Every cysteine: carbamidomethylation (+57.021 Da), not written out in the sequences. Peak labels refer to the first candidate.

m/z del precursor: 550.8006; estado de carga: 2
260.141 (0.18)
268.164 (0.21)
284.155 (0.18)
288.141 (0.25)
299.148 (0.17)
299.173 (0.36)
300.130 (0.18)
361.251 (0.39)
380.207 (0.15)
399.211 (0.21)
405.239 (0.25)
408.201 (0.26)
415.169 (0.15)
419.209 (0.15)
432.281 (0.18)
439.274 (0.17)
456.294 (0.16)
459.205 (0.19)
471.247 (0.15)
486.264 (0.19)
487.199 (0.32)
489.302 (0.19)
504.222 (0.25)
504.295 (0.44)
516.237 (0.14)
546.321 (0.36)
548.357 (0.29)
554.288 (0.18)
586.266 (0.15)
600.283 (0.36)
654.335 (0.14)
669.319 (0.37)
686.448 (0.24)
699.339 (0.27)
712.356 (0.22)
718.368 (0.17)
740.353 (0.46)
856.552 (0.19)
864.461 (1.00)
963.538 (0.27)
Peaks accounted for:
- y(9)+, 864.461
- b(8)+, 740.353
- y(3)+, 361.251
- b(7)+, 669.319
- y(6)+, 546.321
- internal-GGAL, 299.173
- y(10)+, 963.538
- b(4)+, 408.201
- a(8)+, 712.356
- y(5)+, 489.302
- y(4)+, 432.281
- a(4)+, 380.207
Best match: HVGNFGGALTK
Certainty: 99%
Mods: none; Error: +8.4 ppm; Bond coverage: 7 of 10; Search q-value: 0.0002; Species: Hordeum vulgare

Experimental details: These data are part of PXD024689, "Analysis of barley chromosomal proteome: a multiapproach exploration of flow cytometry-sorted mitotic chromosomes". In terms of species, the sample is from Hordeum vulgare. Formaldehyde-fixed flow-sorted chromosomes were decrosslinked by heat, DNA digested by nuclease, proteins digested with trypsin in-gel or in-solution, peptides fractionated by SCX or reversed-phase microgradient, then nanoLC-MS/MS on a maXis UHR-Q-TOF, top-5 data-dependent CID. The sample: strain: Morex. Enzyme: trypsin. Instrument of acquisition: maXis.